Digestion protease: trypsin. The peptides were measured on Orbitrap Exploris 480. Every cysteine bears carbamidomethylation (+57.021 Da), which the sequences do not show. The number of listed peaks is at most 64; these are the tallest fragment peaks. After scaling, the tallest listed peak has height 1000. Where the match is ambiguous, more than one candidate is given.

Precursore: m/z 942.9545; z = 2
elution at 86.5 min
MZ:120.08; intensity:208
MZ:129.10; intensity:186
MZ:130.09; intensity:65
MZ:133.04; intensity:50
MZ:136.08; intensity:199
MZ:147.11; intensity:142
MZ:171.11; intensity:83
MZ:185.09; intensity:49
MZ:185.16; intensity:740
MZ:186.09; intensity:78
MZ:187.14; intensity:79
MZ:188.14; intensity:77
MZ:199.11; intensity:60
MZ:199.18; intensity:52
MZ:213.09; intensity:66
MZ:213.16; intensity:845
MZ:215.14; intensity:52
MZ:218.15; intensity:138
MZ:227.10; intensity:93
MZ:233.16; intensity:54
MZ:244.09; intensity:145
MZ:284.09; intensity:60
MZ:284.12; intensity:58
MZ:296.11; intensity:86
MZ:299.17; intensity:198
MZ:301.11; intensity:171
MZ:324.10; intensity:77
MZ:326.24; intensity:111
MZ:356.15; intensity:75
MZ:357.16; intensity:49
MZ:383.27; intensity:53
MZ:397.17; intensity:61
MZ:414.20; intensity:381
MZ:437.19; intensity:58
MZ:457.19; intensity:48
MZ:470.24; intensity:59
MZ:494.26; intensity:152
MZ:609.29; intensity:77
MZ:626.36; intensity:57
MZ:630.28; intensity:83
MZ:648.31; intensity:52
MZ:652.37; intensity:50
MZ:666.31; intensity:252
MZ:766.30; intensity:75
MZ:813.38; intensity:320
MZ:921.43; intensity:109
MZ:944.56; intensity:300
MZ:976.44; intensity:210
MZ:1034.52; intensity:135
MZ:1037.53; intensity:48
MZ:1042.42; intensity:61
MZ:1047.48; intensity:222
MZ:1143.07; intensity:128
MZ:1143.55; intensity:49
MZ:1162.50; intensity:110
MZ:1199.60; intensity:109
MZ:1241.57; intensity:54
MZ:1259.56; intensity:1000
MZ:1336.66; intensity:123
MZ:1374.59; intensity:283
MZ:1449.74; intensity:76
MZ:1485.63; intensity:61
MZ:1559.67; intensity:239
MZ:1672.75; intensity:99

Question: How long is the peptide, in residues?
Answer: Number of residues: 17.

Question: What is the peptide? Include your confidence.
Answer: VILGQDPDAYFGDFEAK
Probability correct: 0.99

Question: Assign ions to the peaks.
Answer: 1259.56 y11, 213.16 b2, 185.16 a2, 414.20 int(LGQD), 813.38 y7, 1374.59 y12, 666.31 y6, 1559.67 y14, 1047.48 y9, 976.44 y8, 120.08 immonium F, 136.08 immonium Y, 299.17 int(LGQ), 129.10 y1-18, 301.11 int(GQD), 494.26 y4, 244.09 int(QD), 147.11 y1, 218.15 y2, 326.24 b3, 1162.50 y10, 1672.75 y15, 630.28 y11^2+, 171.11 int(LG), 186.09 int(GQ), 609.29 y5, 213.09 int(DP), 130.09 y1-17, 1485.63 y13-17, 284.12 int(PDA), 383.27 b4, 185.09 int(DP-28)

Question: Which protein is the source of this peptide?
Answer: Pentraxin family member (LOC127356681, A0A8C4I259), residues 144 to 160.

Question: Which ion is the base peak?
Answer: Ion: y11. m/z: 1259.56. Corresponds to the last 11 residues (PDAYFGDFEAK), charge 1+.

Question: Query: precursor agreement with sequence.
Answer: Since the calculated m/z is 942.9543, the error works out to +0.2 ppm.